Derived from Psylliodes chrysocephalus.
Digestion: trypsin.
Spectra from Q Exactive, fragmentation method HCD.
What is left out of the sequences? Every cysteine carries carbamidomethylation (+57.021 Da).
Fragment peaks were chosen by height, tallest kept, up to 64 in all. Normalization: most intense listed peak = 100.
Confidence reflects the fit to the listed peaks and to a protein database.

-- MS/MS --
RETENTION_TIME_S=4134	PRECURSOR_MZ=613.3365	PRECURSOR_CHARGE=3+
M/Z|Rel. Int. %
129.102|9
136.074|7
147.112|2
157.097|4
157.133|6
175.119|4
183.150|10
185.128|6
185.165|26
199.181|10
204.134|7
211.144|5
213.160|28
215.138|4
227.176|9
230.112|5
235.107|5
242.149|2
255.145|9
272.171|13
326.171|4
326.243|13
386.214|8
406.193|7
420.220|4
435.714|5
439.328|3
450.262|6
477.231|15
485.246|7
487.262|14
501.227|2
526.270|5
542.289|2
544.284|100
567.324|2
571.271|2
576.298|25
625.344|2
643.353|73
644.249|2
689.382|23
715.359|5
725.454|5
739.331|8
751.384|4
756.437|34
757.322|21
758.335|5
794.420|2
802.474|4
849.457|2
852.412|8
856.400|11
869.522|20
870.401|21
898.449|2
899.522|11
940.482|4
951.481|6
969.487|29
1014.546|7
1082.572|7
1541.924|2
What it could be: {"IAGAEEADLVLLVGTNPR": 0.99}
Molecular formula: C80H136N22O27
Theoretical neutral mass: 1836.9945 Da
Mass error: -3.7 ppm
Bonds covered: 11 of 17
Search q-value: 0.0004
Protein: NADH-ubiquinone oxidoreductase 75 kDa subunit, mitochondrial (PSYICH_LOCUS8781, A0A9P0D0V9)
Protein's organism: Psylliodes chrysocephalus
Order taken from the database: I1-A2, A4-E6, A7-V10
Peaks accounted for: 129.10 int(VG-CO); 157.10 int(VG); 157.13 a2; 175.12 y1; 185.13 b2; 185.17 int(LV-CO); 199.18 int(LL-CO); 213.16 int(LV); 227.18 int(LL); 242.15 b3; 255.15 y2-NH3; 272.17 y2; 326.24 int(LVL); 386.21 y3; 439.33 int(LVLL); 487.26 y4; 526.27 y5-H2O; 544.28 y5; 571.27 b6; 625.34 y6-H2O; 643.35 y6; 739.33 b8-H2O; 756.44 y7; 852.41 b9-H2O; 869.52 y8; 951.48 b10-H2O; 969.49 b10; 1082.57 b11